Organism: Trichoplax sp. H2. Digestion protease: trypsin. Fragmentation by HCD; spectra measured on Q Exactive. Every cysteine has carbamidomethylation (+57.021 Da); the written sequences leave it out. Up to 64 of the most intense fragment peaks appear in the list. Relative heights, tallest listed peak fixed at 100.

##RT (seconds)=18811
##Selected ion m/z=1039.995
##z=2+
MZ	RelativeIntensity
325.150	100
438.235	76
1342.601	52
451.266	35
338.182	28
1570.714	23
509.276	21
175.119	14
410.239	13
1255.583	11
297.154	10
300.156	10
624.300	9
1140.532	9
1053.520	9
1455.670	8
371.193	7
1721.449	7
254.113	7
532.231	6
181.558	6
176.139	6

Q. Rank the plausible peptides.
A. [Gln->pyro-Glu]-QAAALADISESCSQNIVYR [secure, 99%]

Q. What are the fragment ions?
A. y1 at 175.119; y2 at 338.182; y10 at 1255.583; y11 at 1342.601; y13 at 1570.714; b3 at 254.113; b4 at 325.150; b5 at 438.235; b6 at 509.276; b7 at 624.300; a4 at 297.154; a5 at 410.239; LAD internal at 300.156; ALAD internal at 371.193

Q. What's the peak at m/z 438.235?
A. At m/z 438.235: b5, corresponding to the first 5 residues (QAAAL), charge 1+.